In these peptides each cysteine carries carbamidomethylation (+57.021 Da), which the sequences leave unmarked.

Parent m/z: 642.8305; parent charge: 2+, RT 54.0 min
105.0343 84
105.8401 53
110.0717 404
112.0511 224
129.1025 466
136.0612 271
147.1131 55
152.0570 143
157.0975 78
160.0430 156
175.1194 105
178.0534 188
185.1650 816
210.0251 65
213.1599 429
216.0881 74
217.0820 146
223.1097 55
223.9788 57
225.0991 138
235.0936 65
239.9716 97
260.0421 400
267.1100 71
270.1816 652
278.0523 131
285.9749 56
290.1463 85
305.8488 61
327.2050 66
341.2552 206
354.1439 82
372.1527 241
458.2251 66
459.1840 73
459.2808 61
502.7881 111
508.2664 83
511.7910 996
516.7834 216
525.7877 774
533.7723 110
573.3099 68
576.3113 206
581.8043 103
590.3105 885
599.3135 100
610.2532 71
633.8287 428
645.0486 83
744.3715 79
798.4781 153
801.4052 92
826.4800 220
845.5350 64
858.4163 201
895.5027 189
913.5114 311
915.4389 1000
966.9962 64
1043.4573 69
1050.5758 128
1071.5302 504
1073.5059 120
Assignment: IKEREAVSHES
Certainty: high, 98%
Modified residues: none
Elemental formula: C53H89N17O20
Calculated mass: 1283.6470 Da
Mass error: -0.4 ppm
Protein: Probable quinol oxidase subunit 1 (qoxB, Q99V37)
Taxon: Staphylococcus aureus
Order not shown by the fragments: I1-V7
Interpreted peaks:
235.0936 y2 +ES
372.1527 y3 +H
459.1840 y4 +S
826.4800 b7
913.5114 b8 +S
1050.5758 b9 +H
525.7877 b9 2+
590.3105 b10 2+ +E
217.0820 y2-H2O
354.1439 y3-H2O
895.5027 b8-H2O
516.7834 b9-H2O 2+
581.8043 b10-NH3 2+
633.8287 parent-H2O 2+
110.0717 immonium H

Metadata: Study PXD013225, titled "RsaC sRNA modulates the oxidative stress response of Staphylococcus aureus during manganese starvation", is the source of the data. This one is from Staphylococcus aureus. Conditions of this sample: material: cytoplasmic proteins; method: label-free nanoLC-MS/MS. Enzymatic digestion was performed using trypsin.